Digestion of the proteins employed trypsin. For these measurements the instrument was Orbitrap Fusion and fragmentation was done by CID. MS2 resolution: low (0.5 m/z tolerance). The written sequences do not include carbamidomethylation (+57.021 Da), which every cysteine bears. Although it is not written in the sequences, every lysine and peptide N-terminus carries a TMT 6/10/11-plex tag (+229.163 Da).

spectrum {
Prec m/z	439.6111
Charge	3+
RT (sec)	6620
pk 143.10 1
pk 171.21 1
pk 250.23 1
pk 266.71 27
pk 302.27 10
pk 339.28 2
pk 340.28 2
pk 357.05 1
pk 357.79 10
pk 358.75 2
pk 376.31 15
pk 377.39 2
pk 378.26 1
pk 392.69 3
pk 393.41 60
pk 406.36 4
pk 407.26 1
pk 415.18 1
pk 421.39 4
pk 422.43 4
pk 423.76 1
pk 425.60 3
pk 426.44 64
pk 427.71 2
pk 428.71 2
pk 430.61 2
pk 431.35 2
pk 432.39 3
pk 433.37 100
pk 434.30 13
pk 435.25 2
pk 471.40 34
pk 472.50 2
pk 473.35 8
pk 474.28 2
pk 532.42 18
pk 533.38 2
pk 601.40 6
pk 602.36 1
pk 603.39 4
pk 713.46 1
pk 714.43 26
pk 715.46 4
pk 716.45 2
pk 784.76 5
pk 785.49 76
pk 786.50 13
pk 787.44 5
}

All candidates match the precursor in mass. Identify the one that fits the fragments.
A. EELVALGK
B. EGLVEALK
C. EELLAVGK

Answer: C
b and y ions with a match: 6 for A, 2 for B and 12 for C.

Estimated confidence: high, 99%
Fragment assignments: 266.71 [y3++]; 302.27 [y4++]; 357.79 [b4++]; 376.31 [y1]; 377.39 [y1 13C]; 393.41 [b5++]; 406.36 [y6-H2O++]; 433.37 [y2]; 434.30 [y2 13C]; 471.40 [b7++]; 532.42 [y3]; 533.38 [y3 13C]; 601.40 [b3]; 602.36 [b3 13C]; 603.39 [y4]; 714.43 [b4]; 715.46 [b4 13C]; 785.49 [b5]; 786.50 [b5 13C]